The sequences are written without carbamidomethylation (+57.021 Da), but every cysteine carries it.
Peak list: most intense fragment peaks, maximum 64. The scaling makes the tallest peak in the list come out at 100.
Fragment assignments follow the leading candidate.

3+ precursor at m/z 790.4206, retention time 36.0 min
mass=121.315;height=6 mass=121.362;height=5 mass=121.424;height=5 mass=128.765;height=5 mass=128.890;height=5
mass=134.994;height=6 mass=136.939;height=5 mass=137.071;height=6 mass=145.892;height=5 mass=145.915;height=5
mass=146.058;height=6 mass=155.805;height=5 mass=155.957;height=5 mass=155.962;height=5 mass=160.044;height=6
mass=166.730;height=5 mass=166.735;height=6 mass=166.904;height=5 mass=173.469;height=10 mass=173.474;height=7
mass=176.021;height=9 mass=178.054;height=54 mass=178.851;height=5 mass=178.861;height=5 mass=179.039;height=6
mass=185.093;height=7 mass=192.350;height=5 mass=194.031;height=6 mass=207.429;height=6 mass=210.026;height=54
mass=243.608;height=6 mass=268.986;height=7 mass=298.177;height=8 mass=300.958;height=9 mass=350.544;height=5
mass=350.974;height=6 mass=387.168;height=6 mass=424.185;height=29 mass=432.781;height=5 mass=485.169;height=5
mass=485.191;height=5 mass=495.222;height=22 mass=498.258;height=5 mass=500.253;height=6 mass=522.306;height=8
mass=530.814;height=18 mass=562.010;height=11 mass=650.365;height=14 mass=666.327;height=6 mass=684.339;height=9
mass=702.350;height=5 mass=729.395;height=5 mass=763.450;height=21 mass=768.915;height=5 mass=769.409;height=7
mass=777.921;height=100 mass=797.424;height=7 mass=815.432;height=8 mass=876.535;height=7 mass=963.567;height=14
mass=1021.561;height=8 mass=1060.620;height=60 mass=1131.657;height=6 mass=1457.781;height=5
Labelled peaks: {"185.093": "b2-H2O", "298.177": "b3-H2O", "387.168": "internal-AEW", "424.185": "internal-PPND", "495.222": "internal-PPNDA", "498.258": "b5-H2O", "500.253": "internal-IAEW", "522.306": "y4", "530.814": "y9(2+)", "650.365": "y5", "684.339": "b6-H2O", "702.350": "b6", "729.395": "y13(2+)", "763.450": "y6", "768.915": "y14-H2O(2+)", "769.409": "y14-NH3(2+)", "777.921": "y14(2+)", "797.424": "b7-H2O", "815.432": "b7", "876.535": "y7", "963.567": "y8", "1060.620": "y9", "1131.657": "y10", "1457.781": "y13"}
Plausible peptides:
1) TTIAEWLPPNDAPSIIQYIAR, almost certain
Formula: C109H169N27O32; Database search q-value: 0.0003; Order not fixed by the main ion series: T1-W6, P9-D11, Y18-R21

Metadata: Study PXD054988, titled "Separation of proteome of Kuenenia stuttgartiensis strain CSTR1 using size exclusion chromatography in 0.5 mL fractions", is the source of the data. Origin (species): Candidatus Kuenenia stuttgartensis. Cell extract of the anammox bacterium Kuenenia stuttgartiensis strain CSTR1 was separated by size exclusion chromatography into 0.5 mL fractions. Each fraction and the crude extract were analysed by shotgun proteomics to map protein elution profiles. Recorded for this sample: run type: fraction series; strain: CSTR1; material: cell extract; extract: size exclusion fraction F3 (0.5 mL); fraction: F3. Proteolysis was carried out with trypsin. Fragment spectra were generated by HCD and measured on Orbitrap Fusion.